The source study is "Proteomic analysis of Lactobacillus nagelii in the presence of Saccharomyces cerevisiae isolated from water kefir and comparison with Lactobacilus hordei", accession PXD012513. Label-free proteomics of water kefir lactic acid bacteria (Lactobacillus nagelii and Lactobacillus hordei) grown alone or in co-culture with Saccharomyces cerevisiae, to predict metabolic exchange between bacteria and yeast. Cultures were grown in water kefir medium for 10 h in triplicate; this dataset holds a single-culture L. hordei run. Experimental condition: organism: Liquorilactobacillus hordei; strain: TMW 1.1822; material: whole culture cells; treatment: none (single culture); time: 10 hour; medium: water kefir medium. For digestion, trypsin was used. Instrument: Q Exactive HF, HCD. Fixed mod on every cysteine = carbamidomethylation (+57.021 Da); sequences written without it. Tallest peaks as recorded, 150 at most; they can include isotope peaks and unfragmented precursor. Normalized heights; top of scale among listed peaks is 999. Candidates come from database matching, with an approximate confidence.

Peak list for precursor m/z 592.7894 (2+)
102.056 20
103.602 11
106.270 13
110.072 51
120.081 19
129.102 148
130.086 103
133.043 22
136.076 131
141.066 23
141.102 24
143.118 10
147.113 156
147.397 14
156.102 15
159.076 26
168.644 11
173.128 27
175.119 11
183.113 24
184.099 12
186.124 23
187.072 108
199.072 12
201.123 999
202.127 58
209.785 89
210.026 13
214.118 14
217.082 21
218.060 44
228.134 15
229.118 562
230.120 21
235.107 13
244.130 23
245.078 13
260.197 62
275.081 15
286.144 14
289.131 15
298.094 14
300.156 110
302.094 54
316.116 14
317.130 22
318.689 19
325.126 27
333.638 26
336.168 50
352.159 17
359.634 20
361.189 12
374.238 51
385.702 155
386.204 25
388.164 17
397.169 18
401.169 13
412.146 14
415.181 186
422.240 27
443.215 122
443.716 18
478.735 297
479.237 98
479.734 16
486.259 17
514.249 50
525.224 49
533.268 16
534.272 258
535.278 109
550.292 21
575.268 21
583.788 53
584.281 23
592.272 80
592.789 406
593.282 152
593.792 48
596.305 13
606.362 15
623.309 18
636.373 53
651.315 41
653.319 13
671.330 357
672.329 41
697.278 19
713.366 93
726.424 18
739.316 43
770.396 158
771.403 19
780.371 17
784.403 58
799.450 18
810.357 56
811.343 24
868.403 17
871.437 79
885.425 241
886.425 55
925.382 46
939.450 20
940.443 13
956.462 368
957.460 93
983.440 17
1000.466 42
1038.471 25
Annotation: 147.113 y1; 260.197 y2; 374.238 y3; 534.272 y4; 671.330 y5; 336.168 y5^2; 770.396 y6; 385.702 y6^2; 885.425 y7; 443.215 y7^2; 956.462 y8; 478.735 y8^2; 229.118 b2; 300.156 b3; 415.181 b4; 514.249 b5; 651.315 b6; 811.343 b7; 925.382 b8; 1038.471 b9; 129.102 y1-H2O; 130.086 y1-NH3; 868.403 y7-NH3; 397.169 b4-H2O; 201.123 a2; 486.259 a5; 583.788 parent-H2O^2; 584.281 parent-NH3^2; 592.789 parent^2; 228.134 NL internal; 275.081 CN internal; 352.159 DVH internal; 388.164 CNL internal; 525.224 HCNL internal; 110.072 H immonium; 133.043 C(cam) immonium; 202.127 a2 M+1; 230.120 b2 M+1; 386.204 y6^2 M+1; 443.716 y7^2 M+1; 479.237 y8^2 M+1; 479.734 y8^2 M+2; 535.278 y4 M+1; 672.329 y5 M+1; 771.403 y6 M+1; 886.425 y7 M+1; 957.460 y8 M+1
Shortlist:
1. DLADVHCNLK, probability 99%
Modified residues: only the fixed ones
Elemental formula: C49H81N15O17S
Matched intensity: 75%
Cleavages seen: 8 of 9
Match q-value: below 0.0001
Observed mass: 1183.564 Da
Order not shown by the fragments: D1-L2
Further peaks fit a co-eluting peptide: ADESAYQQFK (2+), giving 187.072 b2; 316.116 b3; 422.240 y3; 713.366 y5; 784.403 y6; 871.437 y7